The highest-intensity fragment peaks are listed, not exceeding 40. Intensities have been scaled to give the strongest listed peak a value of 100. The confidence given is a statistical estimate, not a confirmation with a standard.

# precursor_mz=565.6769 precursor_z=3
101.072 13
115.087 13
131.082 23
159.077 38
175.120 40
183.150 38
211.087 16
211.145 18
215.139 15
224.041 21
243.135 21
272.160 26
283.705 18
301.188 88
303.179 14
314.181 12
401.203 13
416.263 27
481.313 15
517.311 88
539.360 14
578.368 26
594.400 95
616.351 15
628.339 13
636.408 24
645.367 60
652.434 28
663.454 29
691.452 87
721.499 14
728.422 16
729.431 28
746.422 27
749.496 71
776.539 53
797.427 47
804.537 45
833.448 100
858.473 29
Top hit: LQGIAAKLGIENLLNK
Posterior probability: 45%
Other contenders: none
What each peak is:
* 101.072 = imm. Q
* 131.082 = y2 2+
* 301.188 = y5 2+

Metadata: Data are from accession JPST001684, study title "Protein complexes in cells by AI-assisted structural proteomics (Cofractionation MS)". Derived from Bacillus subtilis subsp. subtilis str. 168. B. subtilis 168 cells crosslinked in cell with DSSO or untreated, lysed, native size-exclusion co-fractionation, trypsin digestion, C18 cleanup; label-free LC-MS/MS on Q Exactive HF with Ultimate 3000, 90 min gradient; MaxQuant peak lists. The sample: strain: 168. The proteins had been digested by trypsin.